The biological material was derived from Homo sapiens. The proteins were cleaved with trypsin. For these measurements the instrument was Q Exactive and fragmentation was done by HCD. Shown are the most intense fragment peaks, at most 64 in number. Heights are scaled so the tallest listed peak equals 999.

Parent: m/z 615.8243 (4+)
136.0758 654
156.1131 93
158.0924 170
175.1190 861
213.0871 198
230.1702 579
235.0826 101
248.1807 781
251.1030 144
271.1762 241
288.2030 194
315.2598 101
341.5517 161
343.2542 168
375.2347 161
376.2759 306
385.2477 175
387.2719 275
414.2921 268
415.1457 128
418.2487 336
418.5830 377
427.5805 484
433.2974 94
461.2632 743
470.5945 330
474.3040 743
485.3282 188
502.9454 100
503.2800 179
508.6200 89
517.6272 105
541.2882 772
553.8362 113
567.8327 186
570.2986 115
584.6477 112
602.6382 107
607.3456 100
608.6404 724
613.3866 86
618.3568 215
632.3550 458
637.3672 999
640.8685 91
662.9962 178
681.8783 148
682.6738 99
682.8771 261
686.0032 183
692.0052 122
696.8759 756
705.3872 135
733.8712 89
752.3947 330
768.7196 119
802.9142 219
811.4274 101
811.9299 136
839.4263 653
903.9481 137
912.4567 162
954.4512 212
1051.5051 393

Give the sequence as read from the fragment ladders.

Precursor at m/z 615.8243 and 4+, hence neutral mass 2459.268 Da.

From a start of water plus a proton (19.018), the y ions read from the C-terminal end:
y1 175.1190: +156.1012 = R
y2 288.2030: +113.0840 = L/I
y3 387.2719: +99.0689 = V
y4 474.3040: +87.0321 = S
y5 637.3672: +163.0632 = Y
y6 752.3947: +115.0275 = D
y7 839.4263: +87.0316 = S
y8 954.4512: +115.0249 = D
y9 1051.5051: +97.0539 = P
Last y ion to whole peptide (MH+): 1408.77 = a stretch that the mass alone does not identify

b ladder (N-terminus first), start = proton (1.007):
b1 343.2542: +342.2469 = L/I with the terminal +229.16
b2 414.2921: +71.0379 = A
b3 485.3282: +71.0361 = A
b4 613.3866: +128.0584 = Q

Joining the ladders at b 613.3866 and y 1051.5051: 796.39 = a stretch that the mass alone does not identify

These steps get as far as [+229.1629]-LAAQ[796.39]PDSDYSVLR, leaving the gaps open. Each L may be isoleucine.

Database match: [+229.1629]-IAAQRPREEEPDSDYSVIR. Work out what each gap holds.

796.39 Da is RPREEE, whose residues add up to 796.383.
Calculated mass 2459.261 Da; observed 2459.268 Da.

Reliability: 0.99
Fragment matches: [(637.37, "y5"), (175.12, "y1"), (541.29, "b12^3"), (696.88, "b10-17^2"), (474.30, "y4"), (608.64, "b14^3"), (136.08, "immonium Y"), (839.43, "y7"), (230.17, "tag ion"), (427.58, "b9^3"), (632.36, "b9-17^2"), (1051.51, "y9"), (752.39, "y6"), (470.59, "b10^3"), (387.27, "y3"), (414.29, "b2"), (271.18, "y2-17"), (802.91, "b12-17^2"), (954.45, "y8"), (213.09, "PD internal"), (288.20, "y2"), (485.33, "b3"), (567.83, "b8-17^2"), (503.28, "b11^3+i"), (663.00, "b15^3"), (385.25, "b5^2"), (158.09, "y1-17"), (343.25, "b1"), (912.46, "b14^2"), (341.55, "b7^3"), (251.10, "YS internal"), (903.95, "b14-17^2"), (811.93, "b12^2+i"), (705.39, "b10^2"), (415.15, "PDSD internal"), (692.01, "b16^3"), (570.30, "b13^3"), (811.43, "b12^2"), (315.26, "a1"), (502.95, "b11^3"), (640.87, "b9^2"), (613.39, "b4")]